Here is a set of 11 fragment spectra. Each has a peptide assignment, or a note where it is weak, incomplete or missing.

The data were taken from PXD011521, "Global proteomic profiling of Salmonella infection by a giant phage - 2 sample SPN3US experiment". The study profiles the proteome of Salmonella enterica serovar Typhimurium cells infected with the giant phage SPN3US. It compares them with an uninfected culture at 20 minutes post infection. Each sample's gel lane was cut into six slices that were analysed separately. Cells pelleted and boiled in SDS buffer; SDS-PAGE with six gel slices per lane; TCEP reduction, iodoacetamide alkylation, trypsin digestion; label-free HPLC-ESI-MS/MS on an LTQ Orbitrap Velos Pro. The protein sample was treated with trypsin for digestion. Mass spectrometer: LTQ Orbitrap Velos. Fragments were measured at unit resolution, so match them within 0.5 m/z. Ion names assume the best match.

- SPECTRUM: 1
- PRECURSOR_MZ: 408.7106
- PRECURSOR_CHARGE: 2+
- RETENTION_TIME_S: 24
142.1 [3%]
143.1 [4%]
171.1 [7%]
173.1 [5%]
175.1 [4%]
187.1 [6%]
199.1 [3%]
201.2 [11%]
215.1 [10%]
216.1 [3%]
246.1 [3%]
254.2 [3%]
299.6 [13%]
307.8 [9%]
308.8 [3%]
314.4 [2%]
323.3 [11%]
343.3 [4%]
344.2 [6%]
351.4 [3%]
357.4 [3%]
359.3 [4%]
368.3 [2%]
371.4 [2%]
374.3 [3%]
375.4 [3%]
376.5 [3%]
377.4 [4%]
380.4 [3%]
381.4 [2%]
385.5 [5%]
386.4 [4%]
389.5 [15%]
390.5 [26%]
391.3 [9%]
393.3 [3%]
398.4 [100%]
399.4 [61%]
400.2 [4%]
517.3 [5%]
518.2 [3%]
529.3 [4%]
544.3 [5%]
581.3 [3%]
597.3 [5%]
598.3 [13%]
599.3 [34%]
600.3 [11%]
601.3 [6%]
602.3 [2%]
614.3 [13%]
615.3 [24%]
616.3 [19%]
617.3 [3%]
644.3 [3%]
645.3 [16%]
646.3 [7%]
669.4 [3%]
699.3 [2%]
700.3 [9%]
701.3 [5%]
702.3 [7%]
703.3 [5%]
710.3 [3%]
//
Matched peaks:
175.1  y1
389.5  y3
615.3  y5
529.3  b5
371.4  y3-H2O
Likeliest peptide: NSPETLR - 85%
Share of listed intensity explained: 9%
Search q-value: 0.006
Neutral mass: 815.407 Da
Stretches of unproven order: N1-S2, P3-E4

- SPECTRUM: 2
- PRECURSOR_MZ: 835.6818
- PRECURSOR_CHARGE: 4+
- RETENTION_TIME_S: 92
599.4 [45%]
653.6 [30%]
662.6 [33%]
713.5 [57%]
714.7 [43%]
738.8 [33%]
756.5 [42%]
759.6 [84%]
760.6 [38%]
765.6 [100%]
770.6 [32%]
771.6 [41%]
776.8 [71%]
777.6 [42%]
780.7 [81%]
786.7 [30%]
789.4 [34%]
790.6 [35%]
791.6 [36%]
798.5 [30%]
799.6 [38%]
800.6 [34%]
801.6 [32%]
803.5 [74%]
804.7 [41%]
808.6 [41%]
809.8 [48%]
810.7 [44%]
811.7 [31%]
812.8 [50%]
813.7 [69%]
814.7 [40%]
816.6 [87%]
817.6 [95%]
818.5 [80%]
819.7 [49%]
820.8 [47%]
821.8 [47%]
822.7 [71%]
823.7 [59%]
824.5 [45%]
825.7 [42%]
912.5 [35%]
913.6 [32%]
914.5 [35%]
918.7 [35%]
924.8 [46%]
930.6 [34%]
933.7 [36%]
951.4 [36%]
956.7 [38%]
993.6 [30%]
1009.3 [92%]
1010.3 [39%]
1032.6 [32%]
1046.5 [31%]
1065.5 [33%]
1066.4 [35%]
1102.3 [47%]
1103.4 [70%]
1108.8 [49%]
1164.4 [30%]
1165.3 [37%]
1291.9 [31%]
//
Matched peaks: no assignments
Likeliest peptide: unassigned
Neutral mass: 3338.698 Da

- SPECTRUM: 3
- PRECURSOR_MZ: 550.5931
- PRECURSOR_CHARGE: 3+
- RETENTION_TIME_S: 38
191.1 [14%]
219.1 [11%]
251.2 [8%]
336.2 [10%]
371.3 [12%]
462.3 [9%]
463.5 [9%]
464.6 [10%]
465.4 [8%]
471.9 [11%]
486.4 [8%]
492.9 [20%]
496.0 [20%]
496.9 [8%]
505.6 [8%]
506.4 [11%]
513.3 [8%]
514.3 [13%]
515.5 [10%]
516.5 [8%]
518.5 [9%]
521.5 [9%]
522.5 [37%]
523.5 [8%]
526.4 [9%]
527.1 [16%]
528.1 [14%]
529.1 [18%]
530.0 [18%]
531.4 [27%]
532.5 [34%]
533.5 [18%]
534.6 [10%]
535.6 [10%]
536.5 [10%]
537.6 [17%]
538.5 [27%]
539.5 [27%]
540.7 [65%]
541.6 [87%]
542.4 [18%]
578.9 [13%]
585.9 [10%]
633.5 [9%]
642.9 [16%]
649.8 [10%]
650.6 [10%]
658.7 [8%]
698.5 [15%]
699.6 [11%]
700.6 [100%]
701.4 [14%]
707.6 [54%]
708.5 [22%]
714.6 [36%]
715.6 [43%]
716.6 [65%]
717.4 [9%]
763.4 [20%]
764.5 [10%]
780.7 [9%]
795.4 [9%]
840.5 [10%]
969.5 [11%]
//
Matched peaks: no assignments
Likeliest peptide: unassigned
Neutral mass: 1648.757 Da

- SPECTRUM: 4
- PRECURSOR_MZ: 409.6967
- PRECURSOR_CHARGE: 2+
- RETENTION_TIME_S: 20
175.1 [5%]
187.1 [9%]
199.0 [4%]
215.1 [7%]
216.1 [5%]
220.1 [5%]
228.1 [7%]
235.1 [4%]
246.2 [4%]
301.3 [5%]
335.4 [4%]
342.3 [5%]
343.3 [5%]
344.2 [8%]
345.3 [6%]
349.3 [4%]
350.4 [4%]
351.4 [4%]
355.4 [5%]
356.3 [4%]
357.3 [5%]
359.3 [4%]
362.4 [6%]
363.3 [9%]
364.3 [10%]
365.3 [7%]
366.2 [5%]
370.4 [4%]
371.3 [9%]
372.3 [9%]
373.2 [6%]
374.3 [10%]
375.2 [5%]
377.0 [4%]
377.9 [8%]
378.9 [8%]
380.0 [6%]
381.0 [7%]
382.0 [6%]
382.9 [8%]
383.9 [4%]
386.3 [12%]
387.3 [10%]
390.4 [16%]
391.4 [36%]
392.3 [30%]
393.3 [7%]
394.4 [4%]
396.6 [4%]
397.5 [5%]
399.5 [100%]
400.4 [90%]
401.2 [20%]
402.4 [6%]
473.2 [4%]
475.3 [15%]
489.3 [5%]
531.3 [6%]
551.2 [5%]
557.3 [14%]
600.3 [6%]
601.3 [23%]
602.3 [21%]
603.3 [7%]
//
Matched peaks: no assignments
Likeliest peptide: unknown
Neutral mass: 817.379 Da

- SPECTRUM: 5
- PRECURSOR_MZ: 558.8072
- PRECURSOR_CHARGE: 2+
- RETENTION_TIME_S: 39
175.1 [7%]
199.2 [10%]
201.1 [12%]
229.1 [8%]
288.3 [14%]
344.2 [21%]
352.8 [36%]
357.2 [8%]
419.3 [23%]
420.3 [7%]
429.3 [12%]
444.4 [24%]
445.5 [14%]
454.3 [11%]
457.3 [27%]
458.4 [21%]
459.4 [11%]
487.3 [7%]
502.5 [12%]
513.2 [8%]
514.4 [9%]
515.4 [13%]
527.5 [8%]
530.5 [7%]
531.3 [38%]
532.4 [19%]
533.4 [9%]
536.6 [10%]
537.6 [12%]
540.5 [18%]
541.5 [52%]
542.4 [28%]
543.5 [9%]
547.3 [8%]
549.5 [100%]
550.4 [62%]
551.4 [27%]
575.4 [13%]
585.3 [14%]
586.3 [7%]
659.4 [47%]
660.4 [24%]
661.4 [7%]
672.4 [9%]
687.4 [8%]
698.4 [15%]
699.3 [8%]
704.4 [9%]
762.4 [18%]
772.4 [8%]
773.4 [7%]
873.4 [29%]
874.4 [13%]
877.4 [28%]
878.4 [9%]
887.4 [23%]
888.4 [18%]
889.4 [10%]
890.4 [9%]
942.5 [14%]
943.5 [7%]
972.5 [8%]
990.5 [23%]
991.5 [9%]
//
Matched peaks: no assignments
Likeliest peptide: unknown
Neutral mass: 1115.600 Da

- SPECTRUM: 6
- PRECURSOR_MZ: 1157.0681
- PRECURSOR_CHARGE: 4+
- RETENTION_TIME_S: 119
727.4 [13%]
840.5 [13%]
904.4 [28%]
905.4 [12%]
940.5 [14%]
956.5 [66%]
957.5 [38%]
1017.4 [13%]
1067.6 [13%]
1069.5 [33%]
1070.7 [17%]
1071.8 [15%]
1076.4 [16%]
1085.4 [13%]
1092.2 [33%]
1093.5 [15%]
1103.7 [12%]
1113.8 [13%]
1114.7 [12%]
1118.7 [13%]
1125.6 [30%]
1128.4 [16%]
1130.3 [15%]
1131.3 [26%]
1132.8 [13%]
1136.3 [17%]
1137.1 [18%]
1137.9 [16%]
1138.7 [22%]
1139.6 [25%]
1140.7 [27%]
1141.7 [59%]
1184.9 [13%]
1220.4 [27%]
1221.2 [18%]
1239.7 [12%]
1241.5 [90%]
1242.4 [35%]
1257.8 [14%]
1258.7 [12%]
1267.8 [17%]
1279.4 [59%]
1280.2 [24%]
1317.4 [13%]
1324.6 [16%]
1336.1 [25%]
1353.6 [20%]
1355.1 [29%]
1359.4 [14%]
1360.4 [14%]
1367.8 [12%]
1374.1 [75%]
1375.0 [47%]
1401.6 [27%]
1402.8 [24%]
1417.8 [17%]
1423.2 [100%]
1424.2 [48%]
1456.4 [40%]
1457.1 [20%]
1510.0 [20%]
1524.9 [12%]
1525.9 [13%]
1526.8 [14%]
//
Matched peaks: no assignments
Likeliest peptide: unassigned
Neutral mass: 4624.243 Da

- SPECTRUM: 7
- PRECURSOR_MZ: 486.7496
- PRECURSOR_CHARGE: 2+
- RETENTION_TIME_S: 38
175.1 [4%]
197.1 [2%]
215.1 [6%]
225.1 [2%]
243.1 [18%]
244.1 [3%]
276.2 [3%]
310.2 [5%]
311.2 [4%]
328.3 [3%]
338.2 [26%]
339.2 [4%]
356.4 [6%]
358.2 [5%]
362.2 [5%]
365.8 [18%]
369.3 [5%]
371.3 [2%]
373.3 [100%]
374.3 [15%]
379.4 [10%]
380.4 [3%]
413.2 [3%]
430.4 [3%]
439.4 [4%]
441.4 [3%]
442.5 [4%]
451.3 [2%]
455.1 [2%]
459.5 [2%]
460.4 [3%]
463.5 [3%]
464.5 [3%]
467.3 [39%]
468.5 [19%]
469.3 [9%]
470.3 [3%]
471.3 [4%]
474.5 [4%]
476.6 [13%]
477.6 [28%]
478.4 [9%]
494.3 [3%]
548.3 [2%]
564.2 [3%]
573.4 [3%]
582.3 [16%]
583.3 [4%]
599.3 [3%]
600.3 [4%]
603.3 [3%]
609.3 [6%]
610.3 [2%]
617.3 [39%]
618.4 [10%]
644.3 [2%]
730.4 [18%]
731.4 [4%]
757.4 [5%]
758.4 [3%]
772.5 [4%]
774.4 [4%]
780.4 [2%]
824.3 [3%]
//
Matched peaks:
175.1  y1
276.2  y2
373.3  y3
617.3  y5
730.4  y6
365.8  y6++
243.1  b2
471.3  y4-NH3
599.3  y5-H2O
225.1  b2-H2O
338.2  b3-H2O
467.3  b4-H2O
582.3  b5-H2O
780.4  b7-H2O
215.1  a2
328.3  a3
477.6  precursor-H2O++
374.3  y3 iso1
583.3  b5-H2O iso1
618.4  y5 iso1
731.4  y6 iso1
Likeliest peptide: ELLEDPTR - 85%
Share of listed intensity explained: 66%
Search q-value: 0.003
Neutral mass: 971.485 Da
Stretches of unproven order: E1-L2, E4-D5

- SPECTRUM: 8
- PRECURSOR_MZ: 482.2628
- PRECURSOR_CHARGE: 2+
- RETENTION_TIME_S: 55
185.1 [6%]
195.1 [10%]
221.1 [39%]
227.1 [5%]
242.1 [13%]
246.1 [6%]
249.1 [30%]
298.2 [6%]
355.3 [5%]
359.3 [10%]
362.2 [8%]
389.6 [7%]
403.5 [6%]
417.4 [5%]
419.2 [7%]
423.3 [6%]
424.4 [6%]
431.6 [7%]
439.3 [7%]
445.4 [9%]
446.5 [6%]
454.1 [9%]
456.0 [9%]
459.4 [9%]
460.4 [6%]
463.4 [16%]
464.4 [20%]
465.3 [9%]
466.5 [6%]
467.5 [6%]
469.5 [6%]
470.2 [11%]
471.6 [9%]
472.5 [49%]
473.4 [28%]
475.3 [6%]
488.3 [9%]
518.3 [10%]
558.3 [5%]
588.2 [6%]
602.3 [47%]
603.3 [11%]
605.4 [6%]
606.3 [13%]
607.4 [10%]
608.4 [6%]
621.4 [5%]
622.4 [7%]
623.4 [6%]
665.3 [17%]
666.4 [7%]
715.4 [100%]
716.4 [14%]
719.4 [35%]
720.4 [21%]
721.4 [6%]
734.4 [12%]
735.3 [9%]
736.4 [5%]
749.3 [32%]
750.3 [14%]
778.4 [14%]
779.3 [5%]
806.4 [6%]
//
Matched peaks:
246.1  y2
359.3  y3
488.3  y4
602.3  y5
715.4  y6
249.1  b2
362.2  b3
605.4  b5
470.2  y4-H2O
588.2  b5-NH3
221.1  a2
603.3  y5 iso1
716.4  y6 iso1
Likeliest peptide: TFLNELAR - 95%
Share of listed intensity explained: 35%
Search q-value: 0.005
Neutral mass: 962.511 Da
Stretches of unproven order: T1-F2, A7-R8

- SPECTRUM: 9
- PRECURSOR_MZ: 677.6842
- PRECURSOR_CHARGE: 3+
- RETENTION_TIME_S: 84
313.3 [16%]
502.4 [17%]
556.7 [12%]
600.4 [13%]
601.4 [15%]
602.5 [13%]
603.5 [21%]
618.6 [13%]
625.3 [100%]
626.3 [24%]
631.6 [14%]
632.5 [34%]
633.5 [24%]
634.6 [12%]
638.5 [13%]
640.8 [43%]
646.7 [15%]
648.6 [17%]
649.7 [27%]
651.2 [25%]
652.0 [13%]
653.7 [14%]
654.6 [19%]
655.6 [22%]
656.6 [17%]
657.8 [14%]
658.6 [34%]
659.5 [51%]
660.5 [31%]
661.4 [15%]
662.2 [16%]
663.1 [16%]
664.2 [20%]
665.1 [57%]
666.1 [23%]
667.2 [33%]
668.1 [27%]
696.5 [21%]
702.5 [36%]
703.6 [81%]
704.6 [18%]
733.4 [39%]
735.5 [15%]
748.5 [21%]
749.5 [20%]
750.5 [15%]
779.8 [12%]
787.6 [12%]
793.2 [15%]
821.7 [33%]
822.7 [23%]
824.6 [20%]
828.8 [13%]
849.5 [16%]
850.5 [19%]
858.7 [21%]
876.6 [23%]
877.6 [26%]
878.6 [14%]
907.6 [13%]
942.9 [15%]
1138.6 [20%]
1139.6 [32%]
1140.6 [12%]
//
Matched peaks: no assignments
Likeliest peptide: no peptide assigned
Neutral mass: 2030.031 Da

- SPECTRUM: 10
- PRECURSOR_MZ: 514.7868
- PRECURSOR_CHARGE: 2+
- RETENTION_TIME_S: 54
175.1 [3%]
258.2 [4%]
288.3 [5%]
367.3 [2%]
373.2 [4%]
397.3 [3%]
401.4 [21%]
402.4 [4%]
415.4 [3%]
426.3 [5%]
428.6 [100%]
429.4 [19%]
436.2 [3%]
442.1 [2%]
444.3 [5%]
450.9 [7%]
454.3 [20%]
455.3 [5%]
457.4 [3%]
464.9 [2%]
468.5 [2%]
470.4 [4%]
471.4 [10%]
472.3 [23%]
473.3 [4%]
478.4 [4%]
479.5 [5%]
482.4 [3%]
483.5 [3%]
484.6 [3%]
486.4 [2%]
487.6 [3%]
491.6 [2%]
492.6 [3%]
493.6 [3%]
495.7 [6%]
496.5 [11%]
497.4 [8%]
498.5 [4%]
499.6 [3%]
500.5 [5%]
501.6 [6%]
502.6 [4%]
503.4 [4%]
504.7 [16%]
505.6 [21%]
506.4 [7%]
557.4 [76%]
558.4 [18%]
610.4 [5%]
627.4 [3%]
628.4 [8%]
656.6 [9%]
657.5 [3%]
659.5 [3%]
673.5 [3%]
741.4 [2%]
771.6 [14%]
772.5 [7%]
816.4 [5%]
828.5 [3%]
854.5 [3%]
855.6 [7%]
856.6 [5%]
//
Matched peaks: no assignments
Likeliest peptide: no reliable match
Neutral mass: 1027.559 Da

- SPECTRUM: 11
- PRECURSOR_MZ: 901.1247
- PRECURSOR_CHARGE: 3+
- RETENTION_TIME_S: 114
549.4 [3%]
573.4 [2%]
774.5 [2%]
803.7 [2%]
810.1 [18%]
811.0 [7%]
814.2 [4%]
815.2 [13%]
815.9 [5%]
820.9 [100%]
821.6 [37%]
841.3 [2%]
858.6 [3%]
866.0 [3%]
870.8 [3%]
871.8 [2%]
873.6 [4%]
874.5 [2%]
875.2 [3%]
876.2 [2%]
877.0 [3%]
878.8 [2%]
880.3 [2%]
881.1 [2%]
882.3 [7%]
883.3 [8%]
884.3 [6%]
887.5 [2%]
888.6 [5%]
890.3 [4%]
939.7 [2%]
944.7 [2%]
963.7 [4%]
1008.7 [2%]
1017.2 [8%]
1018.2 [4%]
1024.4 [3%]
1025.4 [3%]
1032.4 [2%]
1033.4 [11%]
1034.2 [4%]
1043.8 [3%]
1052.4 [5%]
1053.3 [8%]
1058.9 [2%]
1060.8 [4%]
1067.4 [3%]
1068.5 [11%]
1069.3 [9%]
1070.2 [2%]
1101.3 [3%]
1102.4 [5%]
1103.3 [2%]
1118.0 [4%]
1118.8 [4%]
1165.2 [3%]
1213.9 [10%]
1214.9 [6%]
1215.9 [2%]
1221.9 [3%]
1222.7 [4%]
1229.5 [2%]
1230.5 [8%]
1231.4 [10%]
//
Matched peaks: no assignments
Likeliest peptide: unidentified
Neutral mass: 2700.352 Da